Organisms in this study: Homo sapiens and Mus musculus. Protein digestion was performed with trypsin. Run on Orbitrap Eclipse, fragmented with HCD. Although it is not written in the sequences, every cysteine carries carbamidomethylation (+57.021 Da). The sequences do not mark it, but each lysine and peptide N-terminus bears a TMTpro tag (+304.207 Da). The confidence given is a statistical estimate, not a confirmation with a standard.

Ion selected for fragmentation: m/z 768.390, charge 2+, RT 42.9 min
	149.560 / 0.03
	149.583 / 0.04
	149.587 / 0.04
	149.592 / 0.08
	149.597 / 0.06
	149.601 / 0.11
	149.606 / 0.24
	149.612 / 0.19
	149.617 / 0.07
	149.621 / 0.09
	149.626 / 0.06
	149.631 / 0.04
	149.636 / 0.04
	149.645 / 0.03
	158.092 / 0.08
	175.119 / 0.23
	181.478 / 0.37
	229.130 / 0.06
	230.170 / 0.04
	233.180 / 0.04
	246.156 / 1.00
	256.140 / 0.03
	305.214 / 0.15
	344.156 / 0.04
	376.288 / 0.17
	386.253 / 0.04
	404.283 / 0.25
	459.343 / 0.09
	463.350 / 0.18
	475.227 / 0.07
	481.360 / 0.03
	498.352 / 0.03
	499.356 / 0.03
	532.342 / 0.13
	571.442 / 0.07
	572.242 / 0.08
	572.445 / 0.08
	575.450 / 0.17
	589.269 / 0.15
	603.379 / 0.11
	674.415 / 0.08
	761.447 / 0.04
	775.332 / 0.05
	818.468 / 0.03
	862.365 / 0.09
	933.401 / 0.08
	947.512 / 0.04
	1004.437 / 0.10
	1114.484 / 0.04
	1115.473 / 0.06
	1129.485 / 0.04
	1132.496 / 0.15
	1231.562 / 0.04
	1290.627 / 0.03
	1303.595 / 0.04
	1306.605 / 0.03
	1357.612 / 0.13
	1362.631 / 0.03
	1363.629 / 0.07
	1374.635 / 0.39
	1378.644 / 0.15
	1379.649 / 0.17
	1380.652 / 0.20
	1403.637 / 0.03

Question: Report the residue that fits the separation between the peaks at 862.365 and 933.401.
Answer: Delta = 71.036; match: alanine (A) (residue mass 71.037).

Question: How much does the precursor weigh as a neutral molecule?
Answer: It comes to 1534.765 Da, via (m/z − 1.00728) × 2.

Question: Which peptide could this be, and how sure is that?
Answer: VQAASGENGGDAR
How sure: 0.99

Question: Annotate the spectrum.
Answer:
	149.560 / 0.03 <unknown>
	149.583 / 0.04 <unknown>
	149.587 / 0.04 <unknown>
	149.592 / 0.08 <unknown>
	149.597 / 0.06 <unknown>
	149.601 / 0.11 <unknown>
	149.606 / 0.24 <unknown>
	149.612 / 0.19 <unknown>
	149.617 / 0.07 <unknown>
	149.621 / 0.09 <unknown>
	149.626 / 0.06 <unknown>
	149.631 / 0.04 <unknown>
	149.636 / 0.04 <unknown>
	149.645 / 0.03 <unknown>
	158.092 / 0.08 <y1-NH3>
	175.119 / 0.23 <y1>
	181.478 / 0.37 <unknown>
	229.130 / 0.06 <y2-NH3>
	230.170 / 0.04 <unknown>
	233.180 / 0.04 <unknown>
	246.156 / 1.00 <y2>
	256.140 / 0.03 <unknown>
	305.214 / 0.15 <whole tag>
	344.156 / 0.04 <y3-NH3>
	376.288 / 0.17 <a1>
	386.253 / 0.04 <unknown>
	404.283 / 0.25 <b1>
	459.343 / 0.09 <unknown>
	463.350 / 0.18 <unknown>
	475.227 / 0.07 <y5>
	481.360 / 0.03 <unknown>
	498.352 / 0.03 <unknown>
	499.356 / 0.03 <unknown>
	532.342 / 0.13 <b2>
	571.442 / 0.07 <unknown>
	572.242 / 0.08 <y6-NH3>
	572.445 / 0.08 <unknown>
	575.450 / 0.17 <unknown>
	589.269 / 0.15 <y6>
	603.379 / 0.11 <b3>
	674.415 / 0.08 <b4>
	761.447 / 0.04 <b5>
	775.332 / 0.05 <y8>
	818.468 / 0.03 <b6>
	862.365 / 0.09 <y9>
	933.401 / 0.08 <y10>
	947.512 / 0.04 <b7>
	1004.437 / 0.10 <y11>
	1114.484 / 0.04 <y12-H2O>
	1115.473 / 0.06 <y12-NH3>
	1129.485 / 0.04 <unknown>
	1132.496 / 0.15 <y12>
	1231.562 / 0.04 <unknown>
	1290.627 / 0.03 <b11>
	1303.595 / 0.04 <unknown>
	1306.605 / 0.03 <unknown>
	1357.612 / 0.13 <unknown>
	1362.631 / 0.03 <unknown>
	1363.629 / 0.07 <unknown>
	1374.635 / 0.39 <unknown>
	1378.644 / 0.15 <unknown>
	1379.649 / 0.17 <unknown>
	1380.652 / 0.20 <unknown>
	1403.637 / 0.03 <unknown>